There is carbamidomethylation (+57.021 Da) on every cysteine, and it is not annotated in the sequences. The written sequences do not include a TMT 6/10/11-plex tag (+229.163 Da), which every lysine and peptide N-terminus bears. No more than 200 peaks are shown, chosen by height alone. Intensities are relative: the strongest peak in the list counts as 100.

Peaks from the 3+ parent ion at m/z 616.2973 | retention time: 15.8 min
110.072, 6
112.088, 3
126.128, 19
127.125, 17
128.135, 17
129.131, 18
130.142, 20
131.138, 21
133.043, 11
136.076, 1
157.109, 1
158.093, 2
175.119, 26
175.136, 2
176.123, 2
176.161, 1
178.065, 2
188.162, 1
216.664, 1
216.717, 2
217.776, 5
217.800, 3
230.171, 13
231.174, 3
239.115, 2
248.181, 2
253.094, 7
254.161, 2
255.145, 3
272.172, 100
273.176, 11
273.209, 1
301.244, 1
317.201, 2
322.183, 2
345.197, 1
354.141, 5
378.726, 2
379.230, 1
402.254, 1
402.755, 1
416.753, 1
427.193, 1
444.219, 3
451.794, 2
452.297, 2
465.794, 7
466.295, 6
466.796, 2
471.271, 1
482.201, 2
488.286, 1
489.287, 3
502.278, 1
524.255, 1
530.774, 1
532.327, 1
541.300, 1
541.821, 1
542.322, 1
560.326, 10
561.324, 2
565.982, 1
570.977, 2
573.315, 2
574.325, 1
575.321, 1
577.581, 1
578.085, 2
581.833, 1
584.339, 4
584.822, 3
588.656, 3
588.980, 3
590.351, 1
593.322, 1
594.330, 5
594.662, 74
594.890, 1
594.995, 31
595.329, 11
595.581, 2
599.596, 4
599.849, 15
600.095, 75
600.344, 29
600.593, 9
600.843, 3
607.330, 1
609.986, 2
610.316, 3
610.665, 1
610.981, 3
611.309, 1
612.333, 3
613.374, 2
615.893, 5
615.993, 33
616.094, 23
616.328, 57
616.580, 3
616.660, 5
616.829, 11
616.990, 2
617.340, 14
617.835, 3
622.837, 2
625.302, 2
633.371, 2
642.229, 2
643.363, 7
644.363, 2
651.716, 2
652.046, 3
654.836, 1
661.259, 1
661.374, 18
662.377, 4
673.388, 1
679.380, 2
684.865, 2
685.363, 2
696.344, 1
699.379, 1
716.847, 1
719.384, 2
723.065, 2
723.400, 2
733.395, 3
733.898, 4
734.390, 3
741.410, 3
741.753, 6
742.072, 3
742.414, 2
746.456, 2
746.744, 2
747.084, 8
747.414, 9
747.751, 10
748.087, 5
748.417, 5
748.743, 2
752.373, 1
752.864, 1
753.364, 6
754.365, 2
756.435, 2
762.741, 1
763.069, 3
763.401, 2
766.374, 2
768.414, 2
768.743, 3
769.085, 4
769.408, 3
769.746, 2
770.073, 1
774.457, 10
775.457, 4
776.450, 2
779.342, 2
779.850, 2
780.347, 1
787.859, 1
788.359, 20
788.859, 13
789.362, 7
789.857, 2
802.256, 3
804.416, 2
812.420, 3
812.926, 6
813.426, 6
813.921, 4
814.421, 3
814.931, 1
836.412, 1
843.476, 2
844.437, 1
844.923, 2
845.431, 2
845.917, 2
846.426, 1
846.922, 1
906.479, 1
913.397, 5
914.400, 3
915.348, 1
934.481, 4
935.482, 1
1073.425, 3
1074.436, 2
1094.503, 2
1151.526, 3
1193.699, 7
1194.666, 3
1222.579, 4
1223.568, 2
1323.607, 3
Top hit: GTTATLCCGATHDPR
Probability: 99%
Modified residues: only the fixed ones
Formula: C71[13C]4H124N23[15N]O26S2
Calculated mass: 1845.8665 Da
Explained intensity: 39%
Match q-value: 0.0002
Order not shown by the fragments: G1-T3, H12-D13
Assigned peaks: 110.072 [Imm-H] | 112.088 [Imm-R-17] | 126.128 [tag reporter] | 127.125 [tag reporter] | 128.135 [tag reporter] | 129.131 [tag reporter] | 130.142 [tag reporter] | 131.138 [tag reporter] | 133.043 [Imm-C(cam)] | 157.109 [y1-18] | 158.093 [y1-17] | 175.119 [y1] | 176.123 [y1 M+1] | 230.171 [whole tag] | 231.174 [whole tag M+1] | 254.161 [y2-18] | 255.145 [y2-17] | 272.172 [y2] | 273.176 [y2 M+1] | 354.141 [THD internal] | 471.271 [b3-18] | 489.287 [b3] | 524.255 [y4] | 532.327 [a4] | 542.322 [b4-18] | 560.326 [b4] | 561.324 [b4 M+1] | 625.302 [y5] | 643.363 [b5-18] | 644.363 [b5-18 M+1] | 661.374 [b5] | 662.377 [b5 M+1] | 696.344 [y6] | 746.456 [a6] | 753.364 [y7] | 754.365 [y7 M+1] | 756.435 [b6-18] | 774.457 [b6] | 775.457 [b6 M+1] | 779.342 [b13-18^2+] | 779.850 [b13-18^2+ M+1] | 780.347 [b13-18^2+ M+2] | 788.359 [b13^2+] | 788.859 [b13^2+ M+1] | 789.362 [b13^2+ M+2] | 789.857 [b13^2+ M+3] | 913.397 [y8] | 914.400 [y8 M+1] | 934.481 [b7] | 935.482 [b7 M+1] | 1073.425 [y9] | 1074.436 [y9 M+1] | 1094.503 [b8] | 1151.526 [b9] | 1222.579 [b10] | 1323.607 [b11]

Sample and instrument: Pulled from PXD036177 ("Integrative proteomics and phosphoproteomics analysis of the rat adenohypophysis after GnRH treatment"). The specimen is from Rattus norvegicus. Experimental condition: material: adenohypophysis; multiplexed conditions: negative control and GnRH (gonadorelin) treated. Digestion enzyme: trypsin. Fragmentation by HCD; spectra measured on Q Exactive HF.